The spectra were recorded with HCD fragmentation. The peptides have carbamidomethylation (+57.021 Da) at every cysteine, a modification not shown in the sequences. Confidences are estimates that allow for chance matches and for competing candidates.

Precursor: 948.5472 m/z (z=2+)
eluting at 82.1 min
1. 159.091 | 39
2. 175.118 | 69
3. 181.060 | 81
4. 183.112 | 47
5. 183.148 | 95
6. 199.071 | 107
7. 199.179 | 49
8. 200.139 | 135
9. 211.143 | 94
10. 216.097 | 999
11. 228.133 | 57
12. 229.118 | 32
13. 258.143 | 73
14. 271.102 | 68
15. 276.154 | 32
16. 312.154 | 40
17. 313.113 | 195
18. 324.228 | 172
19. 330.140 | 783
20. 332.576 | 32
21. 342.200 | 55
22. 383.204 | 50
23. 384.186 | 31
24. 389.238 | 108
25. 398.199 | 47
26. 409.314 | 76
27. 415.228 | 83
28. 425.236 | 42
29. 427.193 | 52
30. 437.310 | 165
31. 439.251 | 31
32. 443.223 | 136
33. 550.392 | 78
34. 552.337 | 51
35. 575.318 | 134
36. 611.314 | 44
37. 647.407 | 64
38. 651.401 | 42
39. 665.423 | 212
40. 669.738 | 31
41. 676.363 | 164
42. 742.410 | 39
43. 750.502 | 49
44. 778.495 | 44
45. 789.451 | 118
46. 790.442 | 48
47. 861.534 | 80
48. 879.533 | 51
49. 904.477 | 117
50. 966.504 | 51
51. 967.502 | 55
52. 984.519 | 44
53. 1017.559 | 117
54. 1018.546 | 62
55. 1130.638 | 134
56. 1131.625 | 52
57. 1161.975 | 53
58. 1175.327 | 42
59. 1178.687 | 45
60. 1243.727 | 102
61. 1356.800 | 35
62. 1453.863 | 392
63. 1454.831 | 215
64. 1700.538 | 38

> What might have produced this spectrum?
SQNLPLLLLDLTWLEK [firm, 99%]

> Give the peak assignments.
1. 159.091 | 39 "W immonium"
2. 175.118 | 69 "unassigned"
3. 181.060 | 81 "unassigned"
4. 183.112 | 47 "unassigned"
5. 183.148 | 95 "int LP-CO"
6. 199.071 | 107 "b2-NH3"
7. 199.179 | 49 "unassigned"
8. 200.139 | 135 "int NL-CO"
9. 211.143 | 94 "int LP"
10. 216.097 | 999 "b2"
11. 228.133 | 57 "int NL"
12. 229.118 | 32 "int LD"
13. 258.143 | 73 "y2-H2O"
14. 271.102 | 68 "unassigned"
15. 276.154 | 32 "y2"
16. 312.154 | 40 "unassigned"
17. 313.113 | 195 "b3-NH3"
18. 324.228 | 172 "int LPL"
19. 330.140 | 783 "b3"
20. 332.576 | 32 "unassigned"
21. 342.200 | 55 "int LLD"
22. 383.204 | 50 "unassigned"
23. 384.186 | 31 "unassigned"
24. 389.238 | 108 "y3"
25. 398.199 | 47 "unassigned"
26. 409.314 | 76 "unassigned"
27. 415.228 | 83 "a4"
28. 425.236 | 42 "unassigned"
29. 427.193 | 52 "unassigned"
30. 437.310 | 165 "int LPLL"
31. 439.251 | 31 "unassigned"
32. 443.223 | 136 "b4"
33. 550.392 | 78 "int PLLLL"
34. 552.337 | 51 "unassigned"
35. 575.318 | 134 "y4"
36. 611.314 | 44 "unassigned"
37. 647.407 | 64 "unassigned"
38. 651.401 | 42 "unassigned"
39. 665.423 | 212 "int PLLLLD"
40. 669.738 | 31 "unassigned"
41. 676.363 | 164 "y5"
42. 742.410 | 39 "unassigned"
43. 750.502 | 49 "unassigned"
44. 778.495 | 44 "unassigned"
45. 789.451 | 118 "y6"
46. 790.442 | 48 "unassigned"
47. 861.534 | 80 "unassigned"
48. 879.533 | 51 "b8"
49. 904.477 | 117 "y7"
50. 966.504 | 51 "unassigned"
51. 967.502 | 55 "unassigned"
52. 984.519 | 44 "unassigned"
53. 1017.559 | 117 "y8"
54. 1018.546 | 62 "unassigned"
55. 1130.638 | 134 "y9"
56. 1131.625 | 52 "unassigned"
57. 1161.975 | 53 "unassigned"
58. 1175.327 | 42 "unassigned"
59. 1178.687 | 45 "unassigned"
60. 1243.727 | 102 "y10"
61. 1356.800 | 35 "y11"
62. 1453.863 | 392 "y12"
63. 1454.831 | 215 "unassigned"
64. 1700.538 | 38 "unassigned"

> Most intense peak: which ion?
mz=216.097; ion=b2; description=the first 2 residues (SQ), charge 1+

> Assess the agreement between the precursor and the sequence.
We calculate m/z 948.5457, so the error is +1.6 ppm.